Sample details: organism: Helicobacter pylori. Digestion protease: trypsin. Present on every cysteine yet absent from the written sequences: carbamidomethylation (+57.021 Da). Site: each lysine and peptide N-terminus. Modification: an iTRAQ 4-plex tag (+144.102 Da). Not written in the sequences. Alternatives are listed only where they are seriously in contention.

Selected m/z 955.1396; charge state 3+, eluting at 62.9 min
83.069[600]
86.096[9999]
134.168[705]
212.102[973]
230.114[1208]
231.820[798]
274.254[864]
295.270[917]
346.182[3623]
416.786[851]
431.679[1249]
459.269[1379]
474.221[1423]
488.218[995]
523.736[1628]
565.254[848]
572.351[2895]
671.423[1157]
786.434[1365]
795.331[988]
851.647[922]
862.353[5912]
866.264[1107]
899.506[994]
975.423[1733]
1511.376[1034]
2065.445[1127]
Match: QEGCQDIATQLISNM(ox)DIDVILGGGR
Confidence: high
Modified residues: oxidation on M15
Elemental formula: C115[13C]3H199N34[15N]O43S2
Theoretical neutral mass: 2862.3973 Da
Precursor error: -0.1 ppm
Bond coverage: 7 of 24
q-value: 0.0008
Measured neutral mass: 2862.397 Da
Peak assignments:
86.10 → immonium L/I
212.10 → int(TQ-H2O)
230.11 → int(TQ)
346.18 → y4+
459.27 → y5+
572.35 → y6+
671.42 → y7+
786.43 → y8+
862.35 → b6+
975.42 → b7+